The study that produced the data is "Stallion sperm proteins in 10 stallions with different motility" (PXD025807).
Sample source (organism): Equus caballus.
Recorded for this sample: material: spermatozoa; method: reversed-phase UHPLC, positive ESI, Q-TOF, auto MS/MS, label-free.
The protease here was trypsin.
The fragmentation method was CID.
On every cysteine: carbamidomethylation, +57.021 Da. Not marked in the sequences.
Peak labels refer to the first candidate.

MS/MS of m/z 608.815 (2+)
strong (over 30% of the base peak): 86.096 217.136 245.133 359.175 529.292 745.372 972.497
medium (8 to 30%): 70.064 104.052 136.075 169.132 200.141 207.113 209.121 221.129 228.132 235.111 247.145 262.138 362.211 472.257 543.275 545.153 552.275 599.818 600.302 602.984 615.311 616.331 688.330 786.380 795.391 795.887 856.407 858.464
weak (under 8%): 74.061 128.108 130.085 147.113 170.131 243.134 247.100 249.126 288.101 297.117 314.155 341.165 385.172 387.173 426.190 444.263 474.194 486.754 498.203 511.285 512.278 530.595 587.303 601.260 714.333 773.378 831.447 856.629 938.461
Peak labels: y1 +K = 147.11, y2 +D = 262.14, y5 +PGI = 529.29, y6 +S = 616.33, y7 +E = 745.37, y8 +L = 858.46, y9 +N = 972.50, y9 2+ = 486.75, y10 2+ +M = 552.28, b2 +LM = 245.13, b3 +N = 359.18, b4 +L = 472.26, b6 +ES = 688.33, y1-NH3 = 130.09, y5-H2O = 511.29, y5-NH3 = 512.28, y10-H2O 2+ = 543.28, b3-H2O = 341.17, b9-NH3 = 938.46, a2 = 217.14, a4 = 444.26, p-H2O 2+ = 599.82, p-NH3 2+ = 600.30, int(LE) = 243.13, immonium P = 70.06, immonium L/I = 86.10, immonium M = 104.05
Sequence: LMNLESPGIDK
Estimated confidence: 99%
Mods: none
Chemical formula: C52H89N13O18S
Monoisotopic mass: 1215.6169 Da
Matched intensity: 64%
Bonds covered: 8 of 10
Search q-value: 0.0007
Protein: Actin related protein T3 (ACTRT3, A0A3Q2HJJ5)
Protein positions: 263-273
Organism: Equus caballus
Stretches of unproven order: P7-I9